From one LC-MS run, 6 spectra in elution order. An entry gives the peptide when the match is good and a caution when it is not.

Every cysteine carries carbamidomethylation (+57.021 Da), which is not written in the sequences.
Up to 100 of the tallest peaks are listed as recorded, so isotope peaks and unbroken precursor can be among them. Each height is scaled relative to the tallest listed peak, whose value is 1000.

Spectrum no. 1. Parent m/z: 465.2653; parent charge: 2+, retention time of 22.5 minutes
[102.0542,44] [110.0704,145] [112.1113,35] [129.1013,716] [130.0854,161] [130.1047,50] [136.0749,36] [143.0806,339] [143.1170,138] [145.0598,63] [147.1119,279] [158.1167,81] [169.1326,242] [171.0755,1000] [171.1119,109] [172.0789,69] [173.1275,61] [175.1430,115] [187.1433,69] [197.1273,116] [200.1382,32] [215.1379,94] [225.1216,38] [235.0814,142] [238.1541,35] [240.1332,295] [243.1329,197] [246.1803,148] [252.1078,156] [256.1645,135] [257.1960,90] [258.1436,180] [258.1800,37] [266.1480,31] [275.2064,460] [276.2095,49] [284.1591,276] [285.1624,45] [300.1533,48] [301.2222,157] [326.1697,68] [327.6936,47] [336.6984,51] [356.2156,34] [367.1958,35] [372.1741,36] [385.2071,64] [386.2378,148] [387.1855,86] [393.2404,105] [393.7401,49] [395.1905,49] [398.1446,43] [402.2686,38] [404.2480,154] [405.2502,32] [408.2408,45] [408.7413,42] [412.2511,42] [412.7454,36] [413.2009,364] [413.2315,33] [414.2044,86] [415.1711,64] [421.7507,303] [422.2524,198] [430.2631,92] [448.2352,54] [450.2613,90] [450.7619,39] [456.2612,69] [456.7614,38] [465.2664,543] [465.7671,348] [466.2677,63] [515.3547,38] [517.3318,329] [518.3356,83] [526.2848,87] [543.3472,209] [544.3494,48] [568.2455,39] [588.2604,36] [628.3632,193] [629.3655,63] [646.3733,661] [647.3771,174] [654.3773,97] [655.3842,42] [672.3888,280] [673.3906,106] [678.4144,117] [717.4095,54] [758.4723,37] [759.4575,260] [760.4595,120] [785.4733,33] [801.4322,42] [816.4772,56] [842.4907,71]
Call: unassigned

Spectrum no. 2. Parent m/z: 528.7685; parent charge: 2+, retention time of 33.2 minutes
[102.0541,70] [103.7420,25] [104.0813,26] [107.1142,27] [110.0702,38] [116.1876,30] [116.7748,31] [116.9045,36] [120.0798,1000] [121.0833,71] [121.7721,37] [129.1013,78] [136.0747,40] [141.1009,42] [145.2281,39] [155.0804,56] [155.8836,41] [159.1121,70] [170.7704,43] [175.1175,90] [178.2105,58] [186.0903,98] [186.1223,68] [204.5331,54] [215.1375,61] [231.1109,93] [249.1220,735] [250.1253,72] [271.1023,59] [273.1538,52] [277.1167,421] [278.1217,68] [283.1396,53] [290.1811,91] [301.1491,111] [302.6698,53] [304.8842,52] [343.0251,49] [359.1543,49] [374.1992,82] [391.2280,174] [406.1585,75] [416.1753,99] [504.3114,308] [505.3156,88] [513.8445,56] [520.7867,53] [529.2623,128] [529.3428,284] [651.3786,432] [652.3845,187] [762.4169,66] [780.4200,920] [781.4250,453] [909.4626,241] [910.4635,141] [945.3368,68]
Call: FEEFLTSR(+28.03) 80%; or other 20%
Explained peaks: 120.0798 [Imm-F], 780.4200 [y6], 249.1220 [a2], 781.4250 [y6 M+1], 651.3786 [y5], 277.1167 [b2], 504.3114 [y4], 909.4626 [y7], 652.3845 [y5 M+1], 391.2280 [y3], 910.4635 [y7 M+1], 290.1811 [y2], 505.3156 [y4 M+1], 374.1992 [y3-NH3], 406.1585 [b3], 250.1253 [a2 M+1], 121.0833 [Imm-F M+1], 102.0541 [Imm-E], 186.1223 [y1-NH3], 278.1217 [b2 M+1], 762.4169 [y6-H2O], 215.1375 [int. LT], 273.1538 [y2-NH3]

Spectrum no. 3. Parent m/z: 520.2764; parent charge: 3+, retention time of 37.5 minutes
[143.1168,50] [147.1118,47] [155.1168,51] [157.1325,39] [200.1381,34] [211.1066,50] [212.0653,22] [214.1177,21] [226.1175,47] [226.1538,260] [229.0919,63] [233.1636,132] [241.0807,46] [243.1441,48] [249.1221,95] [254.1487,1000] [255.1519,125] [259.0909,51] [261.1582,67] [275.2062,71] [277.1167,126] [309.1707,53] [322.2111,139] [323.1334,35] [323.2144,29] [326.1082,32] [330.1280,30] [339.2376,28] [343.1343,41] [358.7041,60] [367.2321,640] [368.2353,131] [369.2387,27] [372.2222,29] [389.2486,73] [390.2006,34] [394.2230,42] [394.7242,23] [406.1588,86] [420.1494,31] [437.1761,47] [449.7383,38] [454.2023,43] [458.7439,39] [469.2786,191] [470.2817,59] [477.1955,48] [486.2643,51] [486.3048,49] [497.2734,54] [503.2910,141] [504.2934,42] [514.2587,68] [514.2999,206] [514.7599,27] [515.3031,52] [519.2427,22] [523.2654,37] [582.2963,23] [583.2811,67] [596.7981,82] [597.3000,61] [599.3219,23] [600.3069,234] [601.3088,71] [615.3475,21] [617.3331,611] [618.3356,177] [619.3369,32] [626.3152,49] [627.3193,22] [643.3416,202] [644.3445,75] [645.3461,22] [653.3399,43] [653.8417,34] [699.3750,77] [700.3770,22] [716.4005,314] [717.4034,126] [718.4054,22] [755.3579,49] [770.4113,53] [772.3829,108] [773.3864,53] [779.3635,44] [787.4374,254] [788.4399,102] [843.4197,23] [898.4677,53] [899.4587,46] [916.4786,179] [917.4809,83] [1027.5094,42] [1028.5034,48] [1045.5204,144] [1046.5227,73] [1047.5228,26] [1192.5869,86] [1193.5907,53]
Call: (+26.02)-INIFEEAVNNNKK 90%
Explained peaks: 254.1487 [b2], 367.2321 [b3], 617.3331 [y5], 716.4005 [y6], 226.1538 [a2], 787.4374 [y7], 600.3069 [y5-NH3], 514.2999 [b4], 643.3416 [b5], 916.4786 [y8], 618.3356 [y5 M+1], 1045.5204 [y9], 503.2910 [y4], 233.1636 [int. IF-CO], 368.2353 [b3 M+1], 277.1167 [int. FE], 717.4034 [y6 M+1], 255.1519 [b2 M+1], 772.3829 [b6], 788.4399 [y7 M+1], 249.1221 [int. FE-CO], 1192.5869 [y10], 406.1588 [int. FEE], 917.4809 [y8 M+1], 596.7981 [y10²⁺], 699.3750 [y6-NH3], 644.3445 [b5 M+1], 1046.5227 [y9 M+1], 389.2486 [y3], 601.3088 [y5-NH3 M+1], 275.2062 [y2], 514.2587 [y9-H2O²⁺], 261.1582 [int. IF], 229.0919 [int. NN], 597.3000 [y10²⁺ M+1], 358.7041 [y6²⁺], 497.2734 [b4-NH3], 1193.5907 [y10 M+1], 309.1707 [y5²⁺], 770.4113 [y7-NH3], 898.4677 [y8-H2O], 773.3864 [b6 M+1], 515.3031 [b4 M+1], 486.2643 [y4-NH3], 259.0909 [int. EE], 755.3579 [b6-NH3], 486.3048 [a4], 626.3152 [b5-NH3], 243.1441 [int. NK], 477.1955 [int. FEEA], 1028.5034 [y9-NH3], 147.1118 [y1], 241.0807 [int. EE-H2O], 899.4587 [y8-NH3], 653.3399 [y11²⁺], 504.2934 [y4 M+1], 1027.5094 [y9-H2O], 394.2230 [y7²⁺], 343.1343 [int. NNN], 458.7439 [y8²⁺], 449.7383 [y8-H2O²⁺], 523.2654 [y9²⁺], 653.8417 [y11²⁺ M+1], 390.2006 [int. IFE], 619.3369 [y5 M+2], 330.1280 [int. EEA], 372.2222 [y3-NH3], 339.2376 [a3], 369.2387 [b3 M+2], 514.7599 [y9-H2O²⁺ M+1], 1047.5228 [y9 M+2], 843.4197 [b7], 394.7242 [y7²⁺ M+1], 718.4054 [y6 M+2], 700.3770 [y6-NH3 M+1], 645.3461 [b5 M+2], 519.2427 [int. IFEE], 627.3193 [b5-NH3 M+1], 214.1177 [int. VN], 615.3475 [a5]

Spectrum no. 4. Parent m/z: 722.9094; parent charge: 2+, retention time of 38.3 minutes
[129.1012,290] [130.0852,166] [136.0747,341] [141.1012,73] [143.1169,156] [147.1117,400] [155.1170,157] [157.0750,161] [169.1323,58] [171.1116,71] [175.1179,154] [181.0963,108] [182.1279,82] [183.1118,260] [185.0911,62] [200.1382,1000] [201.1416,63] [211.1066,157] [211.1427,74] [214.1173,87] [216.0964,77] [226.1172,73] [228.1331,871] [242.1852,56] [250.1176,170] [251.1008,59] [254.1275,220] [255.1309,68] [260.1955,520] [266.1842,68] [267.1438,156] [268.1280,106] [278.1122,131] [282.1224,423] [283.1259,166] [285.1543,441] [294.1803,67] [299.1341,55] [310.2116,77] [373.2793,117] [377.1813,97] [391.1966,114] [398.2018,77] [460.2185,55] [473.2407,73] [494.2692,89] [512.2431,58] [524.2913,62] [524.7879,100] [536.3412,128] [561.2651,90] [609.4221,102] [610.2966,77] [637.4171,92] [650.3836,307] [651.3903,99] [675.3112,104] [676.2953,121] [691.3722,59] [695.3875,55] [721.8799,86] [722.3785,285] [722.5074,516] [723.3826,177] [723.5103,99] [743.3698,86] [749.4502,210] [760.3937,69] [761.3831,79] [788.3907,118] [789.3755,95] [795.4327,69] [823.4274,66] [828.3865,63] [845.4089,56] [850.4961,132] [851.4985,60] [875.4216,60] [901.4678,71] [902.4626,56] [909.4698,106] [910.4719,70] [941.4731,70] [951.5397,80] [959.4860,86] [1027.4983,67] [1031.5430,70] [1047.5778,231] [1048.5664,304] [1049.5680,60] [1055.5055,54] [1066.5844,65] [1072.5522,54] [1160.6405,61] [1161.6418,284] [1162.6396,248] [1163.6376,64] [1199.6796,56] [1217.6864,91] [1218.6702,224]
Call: NLGLNT(-18.01)TVNYILK 50%; or other 50%
Explained peaks: 200.1382 [a2], 228.1331 [b2], 260.1955 [y2], 285.1543 [b3], 147.1117 [y1], 136.0747 [Imm-Y], 650.3836 [y5], 129.1012 [y1-H2O], 1047.5778 [y9], 749.4502 [y6], 250.1176 [int. NY-CO], 130.0852 [y1-NH3], 211.1066 [b2-NH3], 267.1438 [b3-H2O], 143.1169 [int. LG-CO], 850.4961 [y7], 278.1122 [int. NY], 536.3412 [y4], 373.2793 [y3], 391.1966 [int. NYI], 909.4698 [b9], 268.1280 [b3-NH3], 651.3903 [y5 M+1], 377.1813 [int. VNY], 1217.6864 [y11], 494.2692 [b5-H2O], 214.1173 [int. VN], 398.2018 [int. NT(-18.01)TV], 171.1116 [int. LG], 910.4719 [b9 M+1], 795.4327 [b8], 201.1416 [a2 M+1], 185.0911 [int. T(-18.01)T], 524.2913 [y9²⁺], 851.4985 [y7 M+1], 1199.6796 [y11-H2O], 242.1852 [y2-H2O], 299.1341 [int. NT(-18.01)T], 1055.5055 [b10-NH3]

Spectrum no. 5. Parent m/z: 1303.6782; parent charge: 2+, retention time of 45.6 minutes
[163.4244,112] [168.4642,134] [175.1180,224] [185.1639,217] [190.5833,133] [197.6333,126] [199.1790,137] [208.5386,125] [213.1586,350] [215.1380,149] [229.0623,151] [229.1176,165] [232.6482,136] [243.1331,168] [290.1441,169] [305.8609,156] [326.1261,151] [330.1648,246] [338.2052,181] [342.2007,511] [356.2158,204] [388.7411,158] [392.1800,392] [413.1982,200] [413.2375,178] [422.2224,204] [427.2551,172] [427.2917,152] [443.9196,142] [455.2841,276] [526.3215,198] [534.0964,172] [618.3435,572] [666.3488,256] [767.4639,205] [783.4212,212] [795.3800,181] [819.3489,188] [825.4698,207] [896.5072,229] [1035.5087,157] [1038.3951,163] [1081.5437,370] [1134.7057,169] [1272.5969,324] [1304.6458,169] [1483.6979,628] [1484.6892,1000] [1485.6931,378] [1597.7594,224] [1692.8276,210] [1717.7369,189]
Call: VLELLAEGALLPN(+0.98)FTQTEFDKEK 85%; or other 15%
Explained peaks: 1484.6892 [y12], 342.2007 [b3], 1485.6931 [y12 M+1], 213.1586 [b2], 1272.5969 [y10], 455.2841 [b4], 666.3488 [y5], 896.5072 [b9], 1597.7594 [y13], 185.1639 [a2], 1692.8276 [y14-H2O], 825.4698 [b8], 356.2158 [int. LEL], 338.2052 [int. LEL-H2O], 795.3800 [y6], 427.2551 [int. ELLA], 427.2917 [a4]

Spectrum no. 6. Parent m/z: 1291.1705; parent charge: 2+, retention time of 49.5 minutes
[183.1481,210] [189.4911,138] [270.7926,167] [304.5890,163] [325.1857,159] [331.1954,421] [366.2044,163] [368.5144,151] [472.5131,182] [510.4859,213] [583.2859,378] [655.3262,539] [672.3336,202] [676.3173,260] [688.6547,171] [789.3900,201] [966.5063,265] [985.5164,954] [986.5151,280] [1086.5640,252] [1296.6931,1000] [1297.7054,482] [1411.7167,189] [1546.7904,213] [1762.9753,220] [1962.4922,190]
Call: EFGGPLASAINLDPLTPVIETDPSK 90%
Explained peaks: 1296.6931 [y12], 985.5164 [y9], 655.3262 [int. PVIETD], 1297.7054 [y12 M+1], 331.1954 [y3], 583.2859 [b6-H2O], 986.5151 [y9 M+1], 676.3173 [y6], 1086.5640 [y10], 672.3336 [b7], 789.3900 [y7], 1411.7167 [y13], 325.1857 [int. GGPL]

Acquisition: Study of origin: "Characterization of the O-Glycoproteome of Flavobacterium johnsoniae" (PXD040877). Source species: Flavobacterium johnsoniae UW101. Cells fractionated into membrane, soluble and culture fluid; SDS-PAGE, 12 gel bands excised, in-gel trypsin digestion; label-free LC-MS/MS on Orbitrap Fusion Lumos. Conditions of this sample: strain: UW101; material: soluble fraction; extract: SDS-PAGE gel bands, trypsin digest. For digestion, trypsin was used. Tandem mass spectra were obtained on Orbitrap Fusion Lumos.